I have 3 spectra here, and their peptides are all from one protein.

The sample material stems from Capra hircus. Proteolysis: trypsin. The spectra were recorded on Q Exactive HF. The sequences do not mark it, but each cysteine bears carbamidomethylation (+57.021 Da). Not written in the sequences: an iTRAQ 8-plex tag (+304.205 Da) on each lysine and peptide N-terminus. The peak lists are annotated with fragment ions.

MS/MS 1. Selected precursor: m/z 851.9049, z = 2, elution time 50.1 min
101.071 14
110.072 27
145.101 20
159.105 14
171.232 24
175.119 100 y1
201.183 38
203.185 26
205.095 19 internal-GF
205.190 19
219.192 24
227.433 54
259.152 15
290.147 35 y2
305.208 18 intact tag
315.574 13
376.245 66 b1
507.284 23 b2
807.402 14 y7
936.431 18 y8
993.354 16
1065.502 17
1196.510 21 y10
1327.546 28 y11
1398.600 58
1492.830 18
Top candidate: AMMEEIAGFEDR (confidence 99%)

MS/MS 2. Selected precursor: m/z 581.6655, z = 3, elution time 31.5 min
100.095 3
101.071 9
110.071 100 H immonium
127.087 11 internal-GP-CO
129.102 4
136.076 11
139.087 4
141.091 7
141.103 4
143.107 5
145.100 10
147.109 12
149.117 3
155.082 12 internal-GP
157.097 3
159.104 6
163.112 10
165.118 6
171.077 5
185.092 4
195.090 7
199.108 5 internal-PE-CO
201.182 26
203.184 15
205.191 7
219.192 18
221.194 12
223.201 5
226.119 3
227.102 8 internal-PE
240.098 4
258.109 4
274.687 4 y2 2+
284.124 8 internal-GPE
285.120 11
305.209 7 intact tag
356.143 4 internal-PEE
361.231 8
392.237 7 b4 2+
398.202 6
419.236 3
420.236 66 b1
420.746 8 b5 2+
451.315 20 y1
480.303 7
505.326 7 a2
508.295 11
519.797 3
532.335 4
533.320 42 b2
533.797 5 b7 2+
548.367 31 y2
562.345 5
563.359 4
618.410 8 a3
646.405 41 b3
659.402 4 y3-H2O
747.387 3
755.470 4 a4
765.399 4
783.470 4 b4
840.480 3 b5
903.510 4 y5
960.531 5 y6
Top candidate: DILHGPEEPK (confidence 99%)

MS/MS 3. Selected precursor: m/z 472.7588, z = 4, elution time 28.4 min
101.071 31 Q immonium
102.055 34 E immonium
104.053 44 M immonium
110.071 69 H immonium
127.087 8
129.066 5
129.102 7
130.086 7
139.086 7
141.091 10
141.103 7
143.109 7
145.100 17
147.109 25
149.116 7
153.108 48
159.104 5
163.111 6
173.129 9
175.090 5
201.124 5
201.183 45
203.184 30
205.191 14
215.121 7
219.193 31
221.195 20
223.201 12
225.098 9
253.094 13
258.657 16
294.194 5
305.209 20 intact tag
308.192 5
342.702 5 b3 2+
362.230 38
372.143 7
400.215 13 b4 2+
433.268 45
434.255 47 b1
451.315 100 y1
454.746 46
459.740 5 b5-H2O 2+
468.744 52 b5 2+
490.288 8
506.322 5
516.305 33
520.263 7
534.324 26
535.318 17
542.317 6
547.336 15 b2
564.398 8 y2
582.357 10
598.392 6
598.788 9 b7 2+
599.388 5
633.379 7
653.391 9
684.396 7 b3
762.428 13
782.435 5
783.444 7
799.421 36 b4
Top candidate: EIHDHMEQLK (confidence 99%)

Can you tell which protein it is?
Nesprin-1 (SYNE1, A0A452EW00).